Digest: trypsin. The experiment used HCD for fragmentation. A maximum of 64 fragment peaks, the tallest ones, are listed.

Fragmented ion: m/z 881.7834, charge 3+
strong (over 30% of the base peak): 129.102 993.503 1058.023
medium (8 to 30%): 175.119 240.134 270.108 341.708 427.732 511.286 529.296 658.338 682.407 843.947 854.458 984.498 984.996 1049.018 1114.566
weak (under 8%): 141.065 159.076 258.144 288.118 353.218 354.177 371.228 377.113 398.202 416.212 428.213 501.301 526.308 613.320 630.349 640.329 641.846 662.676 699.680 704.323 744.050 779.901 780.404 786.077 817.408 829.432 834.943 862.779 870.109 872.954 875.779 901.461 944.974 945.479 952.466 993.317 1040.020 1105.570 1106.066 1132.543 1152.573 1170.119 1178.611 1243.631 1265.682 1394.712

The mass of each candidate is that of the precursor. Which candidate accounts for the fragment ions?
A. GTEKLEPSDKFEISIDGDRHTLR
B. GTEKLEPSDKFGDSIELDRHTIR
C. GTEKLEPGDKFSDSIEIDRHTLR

A, which is GTEKLEPSDKFEISIDGDRHTLR.

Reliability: very strong, 99%
What each peak is: 141.065 -> b2-H2O; 159.076 -> b2; 175.119 -> y1; 240.134 -> internal-EK-H2O; 258.144 -> internal-EK; 270.108 -> b3-H2O; 288.118 -> b3; 341.708 -> y5++; 353.218 -> internal-EKL-H2O; 371.228 -> internal-EKL; 398.202 -> b4-H2O; 416.212 -> b4; 427.732 -> y7++; 428.213 -> internal-PSDK; 501.301 -> a5; 511.286 -> b5-H2O; 526.308 -> y4; 529.296 -> b5; 640.329 -> b6-H2O; 641.846 -> y11++; 658.338 -> b6; 682.407 -> y5; 704.323 -> internal-PSDKFE; 779.901 -> y13++; 780.404 -> y6-NH3; 786.077 -> y20+++; 834.943 -> y14-H2O++; 843.947 -> y14++; 854.458 -> y7; 862.779 -> y22+++; 875.779 -> parent-H2O+++; 901.461 -> y15++; 944.974 -> y16++; 945.479 -> y16++ M+1; 984.498 -> y17-H2O++; 984.996 -> y17-NH3++; 993.503 -> y17++; 1049.018 -> y18-H2O++; 1058.023 -> y18++; 1105.570 -> y19-H2O++; 1106.066 -> y19-H2O++ M+1; 1114.566 -> y19++; 1152.573 -> y10-NH3; 1178.611 -> y20++